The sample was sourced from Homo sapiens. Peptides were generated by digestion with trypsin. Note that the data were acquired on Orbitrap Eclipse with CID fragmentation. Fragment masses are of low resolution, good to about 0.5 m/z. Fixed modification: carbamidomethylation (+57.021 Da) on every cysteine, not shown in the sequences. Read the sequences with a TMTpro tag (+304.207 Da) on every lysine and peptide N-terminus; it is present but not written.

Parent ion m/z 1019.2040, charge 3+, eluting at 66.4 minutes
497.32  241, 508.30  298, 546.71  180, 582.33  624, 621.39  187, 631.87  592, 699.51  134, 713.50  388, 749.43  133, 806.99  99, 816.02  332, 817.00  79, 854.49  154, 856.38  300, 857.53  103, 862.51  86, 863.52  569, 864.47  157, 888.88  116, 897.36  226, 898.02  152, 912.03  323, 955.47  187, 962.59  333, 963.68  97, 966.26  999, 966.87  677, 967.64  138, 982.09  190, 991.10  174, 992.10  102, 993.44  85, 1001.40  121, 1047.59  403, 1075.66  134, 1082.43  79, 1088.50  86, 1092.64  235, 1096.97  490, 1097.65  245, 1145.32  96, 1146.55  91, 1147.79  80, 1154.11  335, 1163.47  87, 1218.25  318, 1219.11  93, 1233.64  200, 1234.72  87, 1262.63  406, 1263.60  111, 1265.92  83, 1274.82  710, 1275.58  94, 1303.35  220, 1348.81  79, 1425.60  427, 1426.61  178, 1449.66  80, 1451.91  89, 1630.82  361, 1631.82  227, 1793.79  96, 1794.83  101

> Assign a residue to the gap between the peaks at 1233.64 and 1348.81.
The step is 115.17; aspartate (D) has residue mass 115.03 and matches it.

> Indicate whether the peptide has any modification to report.
Nope.

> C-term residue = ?
Residue: lysine (K).

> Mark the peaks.
y2 at 508.30 | y3 at 621.39 | y4 at 749.43 | y5 at 863.52 | y6 at 962.59 | y7 at 1075.66 | y9 at 1233.64 | y10 at 1348.81 | y13 at 1630.82 | y13++ at 816.02 | y14++ at 897.36 | b5 at 856.38 | b6 at 993.44 | b6++ at 497.32 | b7 at 1092.64 | b7++ at 546.71 | b8 at 1163.47 | b8++ at 582.33 | b9 at 1262.63 | b9++ at 631.87 | b10 at 1425.60 | b10++ at 713.50 | b13++ at 854.49 | b14++ at 912.03 | b15++ at 955.47 | b16++ at 991.10 | b17++ at 1047.59 | b18++ at 1096.97 | b19++ at 1154.11 | b20++ at 1218.25 | b21++ at 1274.82 | b22++ at 1303.35 | y13-H2O++ at 806.99 | b16-H2O++ at 982.09 | b18-NH3++ or b18-H2O++ at 1088.50 | b5 M+1 at 857.53 | y5 M+1 at 864.47 | y6 M+1 at 963.68 | y9 M+1 at 1234.72 | b9 M+1 at 1263.60 | b10 M+1 at 1426.61 | y13 M+1 at 1631.82

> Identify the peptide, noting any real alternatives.
1. YESGDHVAVYPANDSALVNQLGK [0.99]

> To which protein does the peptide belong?
NADPH--cytochrome P450 reductase (POR, P16435), residues 314 to 336.

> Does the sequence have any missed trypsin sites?
It has none.